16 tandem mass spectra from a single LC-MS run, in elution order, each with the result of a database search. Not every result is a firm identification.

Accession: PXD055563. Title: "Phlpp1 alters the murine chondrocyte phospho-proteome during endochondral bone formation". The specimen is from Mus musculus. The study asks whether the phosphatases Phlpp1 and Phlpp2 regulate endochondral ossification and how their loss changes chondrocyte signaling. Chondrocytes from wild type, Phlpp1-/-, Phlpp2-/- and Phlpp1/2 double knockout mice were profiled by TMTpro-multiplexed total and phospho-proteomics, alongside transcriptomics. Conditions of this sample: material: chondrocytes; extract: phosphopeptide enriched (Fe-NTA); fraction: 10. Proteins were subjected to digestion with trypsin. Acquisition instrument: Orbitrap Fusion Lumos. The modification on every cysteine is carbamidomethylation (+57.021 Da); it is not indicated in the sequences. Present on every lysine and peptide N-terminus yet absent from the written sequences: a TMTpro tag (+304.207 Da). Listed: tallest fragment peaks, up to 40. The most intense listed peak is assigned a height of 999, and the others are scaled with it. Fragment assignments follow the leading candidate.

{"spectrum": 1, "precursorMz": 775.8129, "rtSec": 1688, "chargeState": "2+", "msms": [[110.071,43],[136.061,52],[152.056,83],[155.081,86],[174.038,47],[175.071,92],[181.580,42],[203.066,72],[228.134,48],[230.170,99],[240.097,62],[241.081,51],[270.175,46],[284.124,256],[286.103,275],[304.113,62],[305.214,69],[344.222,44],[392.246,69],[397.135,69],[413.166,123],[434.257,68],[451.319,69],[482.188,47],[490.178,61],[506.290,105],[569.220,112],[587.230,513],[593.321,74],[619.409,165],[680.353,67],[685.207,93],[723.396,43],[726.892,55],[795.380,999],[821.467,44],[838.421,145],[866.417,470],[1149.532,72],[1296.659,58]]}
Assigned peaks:
685.207,y6
392.246,b1
506.290,b2
593.321,b3
680.353,b4
795.380,b5
866.417,b6
1149.532,b9
175.071,y2-H3PO4
304.113,y3-H3PO4
490.178,y5-H3PO4
587.230,y6-H3PO4
838.421,a6
155.081,internal PG
203.066,internal SD
284.124,internal DAP
413.166,internal PGEE
305.214,cleaved tag
Leading candidate: SNSSDAPGEES(ph)S
Certainty: more likely than not
Competing matches: SNSSDAPGEESS(ph) [less likely]
The peaks do not settle the modification site.
Taxon: Mus musculus

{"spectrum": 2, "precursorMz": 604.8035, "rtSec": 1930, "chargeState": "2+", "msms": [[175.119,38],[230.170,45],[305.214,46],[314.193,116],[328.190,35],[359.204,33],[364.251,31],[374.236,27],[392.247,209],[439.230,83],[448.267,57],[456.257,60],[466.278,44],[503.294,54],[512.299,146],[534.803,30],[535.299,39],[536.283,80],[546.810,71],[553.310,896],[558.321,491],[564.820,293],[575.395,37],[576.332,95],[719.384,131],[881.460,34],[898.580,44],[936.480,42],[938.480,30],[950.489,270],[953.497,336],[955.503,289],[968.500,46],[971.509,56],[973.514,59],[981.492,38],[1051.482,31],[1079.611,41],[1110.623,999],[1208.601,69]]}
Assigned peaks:
359.204,y3
456.257,y4
553.310,y5
392.247,b1
439.230,y4-NH3
535.299,y5-H2O
536.283,y5-NH3
719.384,y7-H3PO4
558.321,b3-H3PO4
503.294,b7-H3PO4++
364.251,a1
1208.601,precursor
448.267,internal PPPR
305.214,cleaved tag
Leading candidate: SPS(ph)PPPRS
Certainty: almost certain
Mods: phosphorylation on S3
Elemental formula: C43[13C]7H83N12[15N]2O18P

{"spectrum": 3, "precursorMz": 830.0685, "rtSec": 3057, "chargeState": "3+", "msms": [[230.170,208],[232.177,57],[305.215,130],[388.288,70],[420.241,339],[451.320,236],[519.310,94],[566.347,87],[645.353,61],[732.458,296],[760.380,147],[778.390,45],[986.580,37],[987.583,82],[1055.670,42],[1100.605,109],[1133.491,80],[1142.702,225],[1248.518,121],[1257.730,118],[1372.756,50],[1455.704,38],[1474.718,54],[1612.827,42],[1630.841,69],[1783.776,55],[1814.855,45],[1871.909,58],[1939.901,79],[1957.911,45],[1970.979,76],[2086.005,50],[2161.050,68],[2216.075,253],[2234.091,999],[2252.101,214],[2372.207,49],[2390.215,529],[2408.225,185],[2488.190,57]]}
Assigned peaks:
451.320,y1
566.347,y2
1055.670,y4
1142.702,y5
1257.730,y6
1372.756,y7
1630.841,y9
420.241,b1
519.310,b2
1612.827,y9-H2O
1871.909,y12-H3PO4
1970.979,y13-H3PO4
645.353,b4-H3PO4
760.380,b5-H3PO4
1133.491,b8-H3PO4
1248.518,b9-H3PO4
1939.901,b13-H3PO4
2488.190,precursor
305.215,cleaved tag
Leading candidate: DVGS(ph)DEEDDSGKDK
Certainty: almost certain
Mods: phosphorylation on S4
Elemental formula: C81[13C]21H166N19[15N]6O43P
Taxon: Mus musculus

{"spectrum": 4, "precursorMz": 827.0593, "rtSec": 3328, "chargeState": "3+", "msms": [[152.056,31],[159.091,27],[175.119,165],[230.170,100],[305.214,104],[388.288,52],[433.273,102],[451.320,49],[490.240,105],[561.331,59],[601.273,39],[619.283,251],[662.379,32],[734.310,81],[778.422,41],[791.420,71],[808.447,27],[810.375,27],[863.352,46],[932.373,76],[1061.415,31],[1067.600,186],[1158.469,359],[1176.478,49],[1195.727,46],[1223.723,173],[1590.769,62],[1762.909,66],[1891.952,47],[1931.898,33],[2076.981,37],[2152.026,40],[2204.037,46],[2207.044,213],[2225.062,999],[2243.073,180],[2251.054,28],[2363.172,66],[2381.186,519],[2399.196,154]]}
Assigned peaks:
175.119,y1
490.240,y3
619.283,y4
734.310,y5
863.352,y6
601.273,y4-H2O
932.373,y7-H3PO4
159.091,W immonium
305.214,cleaved tag
Leading candidate: SPTEEKPAS(ph)EDEWER selected as M+1
Certainty: more likely than not
Competing matches: S(ph)PTEEKPASEDEWER selected as M+1 [less likely]
The peaks do not settle the modification site.

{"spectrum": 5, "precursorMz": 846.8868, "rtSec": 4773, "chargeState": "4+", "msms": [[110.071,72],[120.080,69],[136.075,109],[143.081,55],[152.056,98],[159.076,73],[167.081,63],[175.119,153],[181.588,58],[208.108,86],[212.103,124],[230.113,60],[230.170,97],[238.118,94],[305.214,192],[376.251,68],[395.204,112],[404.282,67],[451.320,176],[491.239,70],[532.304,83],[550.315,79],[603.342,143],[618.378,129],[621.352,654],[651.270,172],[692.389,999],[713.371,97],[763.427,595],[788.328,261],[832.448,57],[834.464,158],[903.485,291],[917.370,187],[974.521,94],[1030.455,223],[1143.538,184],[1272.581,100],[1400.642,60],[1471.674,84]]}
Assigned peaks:
175.119,y1
491.239,y4
651.270,y5
788.328,y6
917.370,y7
1030.455,y8
1143.538,y9
1272.581,y10
1400.642,y11
1471.674,y12
376.251,b1
550.315,b3
621.352,b4
692.389,b5
763.427,b6
834.464,b7
532.304,b3-H2O
603.342,b4-H2O
903.485,b8-H2O
974.521,b9-H2O
143.081,internal AA
159.076,internal SA
212.103,internal SAA-H2O
230.113,internal SAA
110.071,H immonium
305.214,cleaved tag
Leading candidate: ASSAAAASAAASS(ph)PAGGGGEAQELLEHCGVCR
Certainty: about even
Competing matches: ASSAAAAS(ph)AAASSPAGGGGEAQELLEHCGVCR [less likely]; ASSAAAASAAAS(ph)SPAGGGGEAQELLEHCGVCR [less likely]
The peaks do not settle the modification site.
Taxon: Mus musculus

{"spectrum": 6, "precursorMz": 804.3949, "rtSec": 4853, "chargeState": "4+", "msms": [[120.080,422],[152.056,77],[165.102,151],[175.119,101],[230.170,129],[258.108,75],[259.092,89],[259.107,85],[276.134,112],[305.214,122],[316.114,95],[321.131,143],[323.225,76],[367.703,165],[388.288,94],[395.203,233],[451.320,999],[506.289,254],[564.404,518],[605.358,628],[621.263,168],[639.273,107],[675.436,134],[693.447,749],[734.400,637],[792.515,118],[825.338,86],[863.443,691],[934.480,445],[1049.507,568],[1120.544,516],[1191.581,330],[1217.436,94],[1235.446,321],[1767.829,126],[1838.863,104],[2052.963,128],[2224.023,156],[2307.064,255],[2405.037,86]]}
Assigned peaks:
451.320,y1
564.404,y2
693.447,y3
792.515,y4
506.289,b2
605.358,b3
734.400,b4
863.443,b5
934.480,b6
1049.507,b7
1120.544,b8
1191.581,b9
675.436,y3-H2O
1767.829,b15-H3PO4
1838.863,b16-H3PO4
2052.963,b18-H3PO4
2224.023,b20-H3PO4
2405.037,b21-H2O
258.108,internal ADA
259.092,internal EE
316.114,internal EAD
305.214,cleaved tag
Leading candidate: SNVEEADAAMAAS(ph)PHAVDGNTVELK
Certainty: highly likely
Mods: phosphorylation on S13
Elemental formula: C120[13C]14H219N32[15N]4O50PS
Taxon: Mus musculus

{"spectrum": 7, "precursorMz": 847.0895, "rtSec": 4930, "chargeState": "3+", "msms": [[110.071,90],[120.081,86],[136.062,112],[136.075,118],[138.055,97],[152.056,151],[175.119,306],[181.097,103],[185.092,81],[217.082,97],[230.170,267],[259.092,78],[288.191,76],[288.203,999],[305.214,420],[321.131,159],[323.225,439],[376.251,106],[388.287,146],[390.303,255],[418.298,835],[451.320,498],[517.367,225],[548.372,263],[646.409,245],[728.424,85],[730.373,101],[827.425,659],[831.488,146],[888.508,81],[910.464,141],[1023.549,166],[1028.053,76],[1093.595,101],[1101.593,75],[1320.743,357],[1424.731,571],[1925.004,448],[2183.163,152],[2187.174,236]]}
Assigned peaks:
175.119,y1
418.298,b1
517.367,b2
646.409,b3
831.488,b5
888.508,b6
390.303,a1
305.214,cleaved tag
Leading candidate: IVEGQGQSSEVIS(ph)PPEEVNR selected as M+1
Certainty: about even

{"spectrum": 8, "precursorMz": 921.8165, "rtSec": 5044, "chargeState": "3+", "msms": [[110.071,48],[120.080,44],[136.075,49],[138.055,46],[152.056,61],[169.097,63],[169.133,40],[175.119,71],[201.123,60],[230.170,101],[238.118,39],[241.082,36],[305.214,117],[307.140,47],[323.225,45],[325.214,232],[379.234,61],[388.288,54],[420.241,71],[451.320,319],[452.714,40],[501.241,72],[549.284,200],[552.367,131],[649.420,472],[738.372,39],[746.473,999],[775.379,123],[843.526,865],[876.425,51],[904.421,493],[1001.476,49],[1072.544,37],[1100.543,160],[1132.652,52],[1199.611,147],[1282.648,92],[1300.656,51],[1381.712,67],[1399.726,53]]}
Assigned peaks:
451.320,y1
552.367,y2
649.420,y3
325.214,y3++
746.473,y4
843.526,y5
420.241,b1
549.284,b2
775.379,b4
904.421,b5
1001.476,b6
1100.543,b7
1199.611,b8
1300.656,b9
1399.726,b10
1282.648,b9-H2O
1381.712,b10-H2O
876.425,a5
1072.544,a7
169.097,internal PA
201.123,internal VT
305.214,cleaved tag
Leading candidate: DEPEEPVVTVSS(ph)PAVPPPTK
Certainty: highly likely
Competing matches: DEPEEPVVTVS(ph)SPAVPPPTK [less likely]
The peaks do not settle the modification site.
Mods: phosphorylation on S12
Elemental formula: C108[13C]14H198N23[15N]4O42P
Taxon: Mus musculus

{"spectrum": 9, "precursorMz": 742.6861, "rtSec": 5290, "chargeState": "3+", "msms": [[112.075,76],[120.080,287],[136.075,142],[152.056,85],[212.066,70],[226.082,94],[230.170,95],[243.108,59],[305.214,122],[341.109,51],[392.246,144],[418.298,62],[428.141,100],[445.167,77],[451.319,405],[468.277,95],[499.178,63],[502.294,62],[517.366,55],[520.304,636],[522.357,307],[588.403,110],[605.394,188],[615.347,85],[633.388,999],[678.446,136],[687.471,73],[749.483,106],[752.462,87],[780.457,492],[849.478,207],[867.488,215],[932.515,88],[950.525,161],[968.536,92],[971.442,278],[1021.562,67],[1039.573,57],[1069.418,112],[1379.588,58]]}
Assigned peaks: none made
Leading candidate: unknown

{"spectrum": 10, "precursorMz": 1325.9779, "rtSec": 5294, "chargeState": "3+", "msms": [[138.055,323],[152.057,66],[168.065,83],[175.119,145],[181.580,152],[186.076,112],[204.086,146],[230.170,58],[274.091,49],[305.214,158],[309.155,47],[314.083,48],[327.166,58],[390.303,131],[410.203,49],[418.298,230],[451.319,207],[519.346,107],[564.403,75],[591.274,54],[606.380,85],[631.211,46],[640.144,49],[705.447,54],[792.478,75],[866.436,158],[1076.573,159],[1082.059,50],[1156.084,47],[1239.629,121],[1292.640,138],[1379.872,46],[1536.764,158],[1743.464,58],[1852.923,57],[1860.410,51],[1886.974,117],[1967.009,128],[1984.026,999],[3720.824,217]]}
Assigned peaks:
175.119,y1
866.436,y7
1076.573,y9
1239.629,y10
1536.764,y13
1886.974,y16
1984.026,y17
418.298,b1
519.346,b2
606.380,b3
705.447,b4
792.478,b5
1967.009,y17-NH3
390.303,a1
309.155,internal PTQ-H2O
327.166,internal PTQ
591.274,internal PTQTY
305.214,cleaved tag
Leading candidate: ITSVSTGNLCTEEQS(ph)PPPRPEAYPIPTQTYTR selected as M+1
Certainty: more likely than not
Competing matches: ITSVST(ph)GNLCTEEQSPPPRPEAYPIPTQTYTR selected as M+1 [less likely]
The peaks do not settle the modification site.
Taxon: Mus musculus

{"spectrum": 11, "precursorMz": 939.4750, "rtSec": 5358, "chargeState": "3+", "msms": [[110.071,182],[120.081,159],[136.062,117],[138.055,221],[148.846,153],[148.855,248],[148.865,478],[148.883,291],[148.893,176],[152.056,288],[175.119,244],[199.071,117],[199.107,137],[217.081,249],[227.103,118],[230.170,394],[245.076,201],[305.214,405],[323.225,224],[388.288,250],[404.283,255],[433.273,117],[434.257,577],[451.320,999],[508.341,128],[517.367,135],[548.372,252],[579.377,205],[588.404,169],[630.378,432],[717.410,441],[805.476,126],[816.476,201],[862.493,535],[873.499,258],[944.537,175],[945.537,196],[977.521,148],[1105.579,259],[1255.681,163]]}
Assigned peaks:
451.320,y1
579.377,y2
805.476,y4
862.493,y5
977.521,y6
1105.579,y8
434.257,b1
630.378,b3
717.410,b4
816.476,b5
873.499,b6
944.537,b7
1255.681,b10-H3PO4
199.107,internal PE-CO
227.103,internal PE
305.214,cleaved tag
945.537,b7 iso1
Leading candidate: EPVSVGALS(ph)EGEGLGADGPEQK selected as M+2
Certainty: almost certain
Mods: phosphorylation on S9
Elemental formula: C105[13C]14H195N26[15N]4O45P
Taxon: Mus musculus

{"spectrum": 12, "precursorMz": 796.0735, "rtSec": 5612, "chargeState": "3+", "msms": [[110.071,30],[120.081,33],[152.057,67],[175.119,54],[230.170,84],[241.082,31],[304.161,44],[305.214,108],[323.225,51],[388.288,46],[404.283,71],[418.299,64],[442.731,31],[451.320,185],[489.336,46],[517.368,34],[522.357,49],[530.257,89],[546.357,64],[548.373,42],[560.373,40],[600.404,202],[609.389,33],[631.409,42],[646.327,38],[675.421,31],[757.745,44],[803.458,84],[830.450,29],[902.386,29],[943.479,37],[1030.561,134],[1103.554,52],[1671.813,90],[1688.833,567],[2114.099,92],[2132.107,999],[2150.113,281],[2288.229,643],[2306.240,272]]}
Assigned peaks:
451.320,y1
418.299,b1
489.336,b2
560.373,b3
803.458,b5
305.214,cleaved tag
Leading candidate: IAANEETPERDEQ(deam)M(ox)K
Certainty: about even

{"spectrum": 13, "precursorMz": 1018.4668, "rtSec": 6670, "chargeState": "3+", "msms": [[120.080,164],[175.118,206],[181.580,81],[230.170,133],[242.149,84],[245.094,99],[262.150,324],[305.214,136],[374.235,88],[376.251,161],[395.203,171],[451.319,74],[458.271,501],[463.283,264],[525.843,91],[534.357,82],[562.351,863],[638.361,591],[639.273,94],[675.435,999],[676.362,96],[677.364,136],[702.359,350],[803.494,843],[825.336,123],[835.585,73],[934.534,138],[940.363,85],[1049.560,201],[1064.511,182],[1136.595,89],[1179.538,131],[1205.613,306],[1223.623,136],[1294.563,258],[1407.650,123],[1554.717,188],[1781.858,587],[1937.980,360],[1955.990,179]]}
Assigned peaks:
175.118,y1
262.150,y2
458.271,y4
702.359,y6
376.251,b1
463.283,b2
562.351,b3
675.435,b4
803.494,b5
934.534,b6
1049.560,b7
1136.595,b8
1223.623,b9
638.361,y6-CH4SO
1205.613,b9-H2O
534.357,a3
242.149,internal LQ
245.094,internal PM(ox)
120.080,F immonium
305.214,cleaved tag
Leading candidate: ASVLQMDSSIFLDDDS(ph)N(deam)QPM(ox)PVSR
Certainty: less likely
Competing matches: ASVLQMDSSIFLDDDS(ph)NQPM(ox)PVSR selected as M+1 [less likely]; ASVLQMDSSIFLDDDS(ph)NQ(deam)PM(ox)PVSR [less likely]
Either deamidation, or the instrument picked a heavier isotope.

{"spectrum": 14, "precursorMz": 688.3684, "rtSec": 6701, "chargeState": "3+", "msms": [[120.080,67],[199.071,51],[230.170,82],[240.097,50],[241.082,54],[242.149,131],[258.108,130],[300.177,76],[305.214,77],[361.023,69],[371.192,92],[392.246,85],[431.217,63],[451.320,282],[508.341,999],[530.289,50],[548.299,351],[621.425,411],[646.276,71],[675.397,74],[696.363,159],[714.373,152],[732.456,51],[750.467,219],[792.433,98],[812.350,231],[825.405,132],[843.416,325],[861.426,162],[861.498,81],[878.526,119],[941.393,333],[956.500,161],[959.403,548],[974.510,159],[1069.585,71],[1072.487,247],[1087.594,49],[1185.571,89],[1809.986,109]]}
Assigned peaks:
451.320,y1
508.341,y2
621.425,y3
750.467,y4
878.526,y5
392.246,b1
646.276,b3
959.403,b6
1072.487,b7
1185.571,b8
732.456,y4-H2O
861.498,y5-NH3
548.299,b3-H3PO4
812.350,b5-H2O
861.426,b6-H3PO4
941.393,b6-H2O
974.510,b7-H3PO4
1087.594,b8-H3PO4
240.097,internal QE-H2O
242.149,internal LQ
258.108,internal QE
371.192,internal LQE
305.214,cleaved tag
Leading candidate: SSS(ph)PSEILQELGK
Certainty: more likely than not
Competing matches: SS(ph)SPSEILQELGK [less likely]
The peaks do not settle the modification site.
Taxon: Mus musculus

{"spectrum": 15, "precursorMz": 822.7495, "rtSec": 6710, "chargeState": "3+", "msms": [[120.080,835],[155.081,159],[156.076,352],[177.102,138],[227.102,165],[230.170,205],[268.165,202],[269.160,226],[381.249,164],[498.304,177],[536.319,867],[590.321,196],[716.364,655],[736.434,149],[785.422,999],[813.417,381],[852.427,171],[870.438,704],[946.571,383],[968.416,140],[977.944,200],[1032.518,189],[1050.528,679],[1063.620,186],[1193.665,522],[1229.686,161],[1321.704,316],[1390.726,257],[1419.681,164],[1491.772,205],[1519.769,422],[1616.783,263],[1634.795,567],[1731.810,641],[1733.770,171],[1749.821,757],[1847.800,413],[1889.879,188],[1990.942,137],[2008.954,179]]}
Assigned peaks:
156.076,y1
269.160,y2
536.319,y5
736.434,y7
946.571,y9
1229.686,y12
590.321,b5
968.416,b9
716.364,b7-H3PO4
813.417,b8-H3PO4
870.438,b9-H3PO4
268.165,internal LPG
381.249,internal LPGI
Leading candidate: GGGGGGS(ph)PGPTAGPEPLSLPGILH
Certainty: almost certain
Mods: phosphorylation on S7
Elemental formula: C99[13C]7H170N27[15N]2O36P
Taxon: Mus musculus

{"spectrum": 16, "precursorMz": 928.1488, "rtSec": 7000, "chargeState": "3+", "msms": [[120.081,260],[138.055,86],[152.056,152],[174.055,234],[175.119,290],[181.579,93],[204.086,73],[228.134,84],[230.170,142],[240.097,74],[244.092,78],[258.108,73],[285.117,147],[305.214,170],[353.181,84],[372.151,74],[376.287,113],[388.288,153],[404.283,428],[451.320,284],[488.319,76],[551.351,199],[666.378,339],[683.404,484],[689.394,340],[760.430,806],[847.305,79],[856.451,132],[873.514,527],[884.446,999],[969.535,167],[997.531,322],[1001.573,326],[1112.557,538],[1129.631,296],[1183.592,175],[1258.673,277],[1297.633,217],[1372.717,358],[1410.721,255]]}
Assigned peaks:
175.119,y1
488.319,y4
689.394,y6
760.430,y7
873.514,y8
1001.573,y9
1129.631,y10
1258.673,y11
1372.717,y12
404.283,b1
551.351,b2
666.378,b3
884.446,b4
997.531,b5
1112.557,b6
1183.592,b7
1297.633,b8
1410.721,b9
376.287,a1
856.451,a4
969.535,a5
228.134,internal NL
240.097,internal EQ-H2O
244.092,internal NE
258.108,internal EQ
372.151,internal NEQ
120.081,F immonium
305.214,cleaved tag
Leading candidate: VFDW(diox)IDANLNEQQIASNTLVR
Certainty: highly likely
Mods: dioxidation on W4
Elemental formula: C116[13C]7H193N31[15N]2O40
Taxon: Mus musculus